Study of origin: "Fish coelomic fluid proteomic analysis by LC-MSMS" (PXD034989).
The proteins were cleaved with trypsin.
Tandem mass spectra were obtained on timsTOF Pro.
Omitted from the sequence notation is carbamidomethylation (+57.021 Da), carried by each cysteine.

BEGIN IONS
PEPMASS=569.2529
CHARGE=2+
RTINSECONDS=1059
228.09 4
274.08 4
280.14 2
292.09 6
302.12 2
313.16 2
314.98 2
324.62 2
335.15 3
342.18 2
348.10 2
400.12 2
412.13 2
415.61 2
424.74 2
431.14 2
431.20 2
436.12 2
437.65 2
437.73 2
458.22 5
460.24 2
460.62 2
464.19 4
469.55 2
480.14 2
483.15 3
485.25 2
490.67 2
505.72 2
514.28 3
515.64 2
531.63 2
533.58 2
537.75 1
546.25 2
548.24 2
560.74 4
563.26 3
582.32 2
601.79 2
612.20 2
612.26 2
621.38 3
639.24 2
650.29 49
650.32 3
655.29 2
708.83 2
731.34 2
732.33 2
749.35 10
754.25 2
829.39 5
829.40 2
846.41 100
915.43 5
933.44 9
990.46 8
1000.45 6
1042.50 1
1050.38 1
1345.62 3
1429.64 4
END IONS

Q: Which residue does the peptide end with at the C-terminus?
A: R (arginine).

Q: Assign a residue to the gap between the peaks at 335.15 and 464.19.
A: A difference of 129.04 is observed; it matches glutamate (E), residue mass 129.04.

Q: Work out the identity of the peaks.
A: 335.15 = y2 +CR, 464.19 = y3 +E, 563.26 = y4 +V, 650.29 = y5 +S, 749.35 = y6 +V, 846.41 = y7 +P, 933.44 = y8 +S, 990.46 = y9 +G, 292.09 = b3 +M(+15.99)GS, 731.34 = y6-H2O, 732.33 = y6-NH3, 829.39 = y7-NH3, 915.43 = y8-H2O, 458.22 = y8-H2O^2, 560.74 = parent-NH3^2

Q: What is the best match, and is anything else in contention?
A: M(+15.99)GSPVSVECR
Chance of being right: 99%
Other candidates: none